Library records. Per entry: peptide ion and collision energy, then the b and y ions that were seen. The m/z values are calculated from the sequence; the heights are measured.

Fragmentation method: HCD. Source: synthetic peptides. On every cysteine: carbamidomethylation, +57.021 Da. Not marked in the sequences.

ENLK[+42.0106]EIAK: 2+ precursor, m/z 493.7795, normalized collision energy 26
147.113 32 y1
218.150 51 y2
244.093 23 b2
315.695 4 y5 2+
331.234 25 y3
357.177 4 b3
372.237 37 y6 2+
429.258 6 y7 2+
460.277 89 y4
630.382 100 y5
656.325 3 b5
743.466 54 y6
857.509 6 y7

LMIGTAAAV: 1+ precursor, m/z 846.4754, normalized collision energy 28
189.123 18 y2
245.132 74 b2
260.160 13 y3
358.216 17 b3
432.245 20 y5
489.267 26 y6
516.285 28 b5
587.322 71 b6
602.351 68 y7
658.359 100 b7
729.396 66 b8

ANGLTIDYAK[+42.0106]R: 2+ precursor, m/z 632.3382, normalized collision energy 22
175.119 9 y1
186.087 12 b2
243.109 20 b3
345.224 9 y2
356.193 19 b4
416.262 16 y3
454.745 2 y7 2+
457.241 13 b5
511.287 7 y8 2+
539.798 10 y9 2+
570.325 3 b6
579.325 20 y4
596.820 8 y10 2+
685.352 4 b7
694.352 72 y5
807.436 54 y6
908.484 100 y7
1021.568 7 y8
1078.589 16 y9

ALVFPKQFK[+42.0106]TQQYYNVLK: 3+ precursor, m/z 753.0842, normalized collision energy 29
147.113 16 y1
185.128 100 b2
260.197 22 y2
284.197 69 b3
359.265 8 y3
400.221 1 y6 2+
431.265 8 b4
473.308 14 y4
551.326 1 b9 2+
578.803 1 y9 2+
601.850 2 b10 2+
636.372 23 y5
665.880 1 b11 2+
729.909 4 b12 2+
737.390 1 y11 2+
799.435 36 y6
801.420 3 y12 2+
811.440 2 b13 2+
865.467 13 y13 2+
913.994 87 y14 2+
927.493 34 y7
931.540 7 b8
987.528 48 y15 2+
999.528 4 b16 2+
1037.062 18 y16 2+
1055.552 16 y8
1101.646 6 b9
1156.600 28 y9
1202.693 1 b10
1326.705 7 y10
1330.752 2 b11
1473.774 5 y11
1601.832 6 y12

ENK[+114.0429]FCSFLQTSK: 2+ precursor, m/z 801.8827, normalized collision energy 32
147.113 24 y1
234.145 32 y2
335.193 66 y3
463.251 43 y4
486.231 30 b3
576.335 37 y5
633.299 9 b4
680.340 9 y10 2+
723.404 24 y6
810.436 47 y7
970.466 100 y8
1117.535 82 y9

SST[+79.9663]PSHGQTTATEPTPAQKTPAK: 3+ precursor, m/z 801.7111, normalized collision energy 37
147.113 12 y1
175.071 8 b2
218.150 7 y2
315.203 34 y3
356.085 8 b3
372.224 4 y7 2+
416.250 19 y4
420.751 63 y8 2+
431.658 3 b8 2+
471.274 7 y9 2+
482.182 3 b9 2+
519.801 16 y10 2+
544.345 14 y5
618.748 3 b12 2+
672.404 16 y6
677.229 4 b6
743.441 14 y7
840.494 100 y8
862.309 12 b8
941.541 14 y9
963.357 6 b9
1038.594 87 y10
1064.404 3 b10
1093.492 9 b21 2+
1135.442 9 b11
1167.637 8 y11
1268.684 5 y12
1365.532 6 b13

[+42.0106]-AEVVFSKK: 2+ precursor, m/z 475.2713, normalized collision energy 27
147.113 11 y1
243.098 61 b2
275.208 6 y2
304.692 2 y5 2+
342.166 51 b3
354.226 14 y6 2+
362.240 17 y3
418.747 32 y7 2+
441.234 18 b4
509.308 62 y4
588.303 3 b5
608.377 100 y5
675.335 2 b6
707.445 54 y6
836.488 23 y7

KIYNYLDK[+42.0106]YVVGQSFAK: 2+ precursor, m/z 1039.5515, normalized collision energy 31
147.113 7 y1
218.150 20 y2
242.186 6 b2
365.218 11 y3
405.250 11 b3
452.250 31 y4
580.309 9 y5
637.330 100 y6
682.356 11 b5
736.399 52 y7
835.467 41 y8
910.467 24 b7
998.531 36 y9
1080.572 21 b8
1168.636 34 y10
1243.636 22 b9
1283.663 51 y11
1342.704 27 b10
1396.747 30 y12
1441.773 24 b11
1559.810 23 y13
1673.853 11 y14

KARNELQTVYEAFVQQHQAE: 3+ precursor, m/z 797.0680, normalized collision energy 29
148.060 23 y1
347.156 10 y3
356.709 6 b6 2+
420.204 6 y7 2+
420.738 24 b7 2+
470.283 10 b4
471.262 76 b8 2+
484.215 55 y4
493.738 6 y8 2+
520.796 100 b9 2+
599.326 13 b5
602.328 49 b10 2+
612.274 19 y5
666.849 61 b11 2+
702.367 58 b12 2+
712.410 19 b6
740.332 39 y6
775.902 23 b13 2+
825.436 11 b14 2+
839.401 80 y7
941.516 19 b8
953.495 8 b16 2+
986.469 47 y8
1022.024 13 b17 2+
1040.585 39 b9
1057.506 43 y9
1186.549 27 y10
1203.648 13 b10
1349.612 27 y11
1403.728 6 b12

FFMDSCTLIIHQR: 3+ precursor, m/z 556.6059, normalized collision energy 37
175.119 31 y1
277.164 3 y4 2+
295.144 23 b2
303.178 33 y2
440.236 84 y3
520.787 4 y8 2+
553.320 100 y4
564.303 5 y9 2+
621.817 4 y10 2+
666.405 93 y5
687.337 5 y11 2+
779.489 63 y6
880.536 54 y7
1040.567 16 y8
1127.599 23 y9
1242.626 22 y10

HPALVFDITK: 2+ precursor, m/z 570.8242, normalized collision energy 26
147.113 19 y1
235.119 59 b2
248.160 21 y2
306.156 3 b3
361.245 19 y3
419.240 2 b4
476.271 5 y4
497.771 2 b9 2+
502.295 100 y9 2+
518.309 6 b5
623.340 11 y5
665.377 2 b6
722.408 15 y6
780.404 20 b7
835.492 24 y7
893.488 14 b8
906.529 62 y8
994.536 11 b9
1003.582 74 y9

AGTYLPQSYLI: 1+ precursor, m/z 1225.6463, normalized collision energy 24
506.261 4 b5
603.314 2 b6
720.393 100 y6
731.372 7 b7
818.404 8 b8
833.477 9 y7
981.468 21 b9
996.540 2 y8
1094.552 27 b10

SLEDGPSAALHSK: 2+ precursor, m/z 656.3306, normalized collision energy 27
147.113 12 y1
201.123 100 b2
234.145 25 y2
330.166 22 b3
371.204 30 y3
434.238 13 y9 2+
445.193 17 b4
484.288 9 y4
491.751 17 y10 2+
502.214 10 b5
555.325 18 y5
556.273 64 y11 2+
612.815 12 y12 2+
626.362 18 y6
810.447 73 y8
867.468 97 y9
982.495 97 y10
1078.516 13 b11
1111.538 76 y11